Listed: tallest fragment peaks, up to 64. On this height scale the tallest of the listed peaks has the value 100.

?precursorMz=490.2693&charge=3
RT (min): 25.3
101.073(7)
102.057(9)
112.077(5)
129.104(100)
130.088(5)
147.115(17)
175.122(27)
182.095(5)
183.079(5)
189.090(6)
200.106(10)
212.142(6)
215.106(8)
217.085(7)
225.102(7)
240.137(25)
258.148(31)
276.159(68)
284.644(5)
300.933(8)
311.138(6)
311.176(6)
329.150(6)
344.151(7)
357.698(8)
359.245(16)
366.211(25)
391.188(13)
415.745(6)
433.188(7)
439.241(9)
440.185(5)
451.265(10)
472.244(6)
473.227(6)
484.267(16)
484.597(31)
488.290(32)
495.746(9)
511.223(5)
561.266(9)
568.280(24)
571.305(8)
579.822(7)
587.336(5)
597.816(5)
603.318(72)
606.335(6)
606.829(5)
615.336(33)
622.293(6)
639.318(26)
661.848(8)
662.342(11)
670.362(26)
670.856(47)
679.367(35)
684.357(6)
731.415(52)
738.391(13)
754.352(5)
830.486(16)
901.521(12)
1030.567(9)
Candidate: KQ[-17.0265]AQEAVKDEAIR
Assignment confidence: 0.45
Runners-up: KQAQ[-17.0265]EAVKDEAIR [0.25]
Neutral mass: 1467.786 Da
Marked peaks (best match): 101.07 (imm. Q) | 102.06 (imm. E) | 175.12 (y1) | 183.08 (internal Q[-17.0265]A) | 200.11 (internal AQ) | 212.14 (a2) | 240.14 (b2) | 284.64 (b5^2+) | 311.14 (internal Q[-17.0265]AQ) | 311.18 (b3) | 329.15 (internal AQE) | 357.70 (y6-NH3^2+) | 359.25 (y3) | 366.21 (y6^2+) | 415.75 (y7^2+) | 439.24 (b4) | 440.19 (internal Q[-17.0265]AQE) | 451.27 (y8^2+) | 472.24 (internal VKDE) | 484.27 (prec-H2O^3+) | 484.60 (prec-NH3^3+) | 488.29 (y4) | 568.28 (b5) | 571.31 (y10-NH3^2+) | 579.82 (y10^2+) | 603.32 (y5) | 606.34 (y11-H2O^2+) | 606.83 (y11-NH3^2+) | 615.34 (y11^2+) | 622.29 (b6-NH3) | 639.32 (b6) | 661.85 (y12-H2O^2+) | 662.34 (y12-NH3^2+) | 670.86 (y12^2+) | 731.42 (y6) | 738.39 (b7) | 830.49 (y7) | 901.52 (y8) | 1030.57 (y9)

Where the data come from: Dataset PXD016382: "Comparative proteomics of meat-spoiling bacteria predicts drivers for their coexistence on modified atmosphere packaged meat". Experimental condition: material: bacterial cells; medium: meat simulation medium; time: exponential growth phase. Protease: trypsin. Data were collected with HCD fragmentation on Q Exactive HF-X.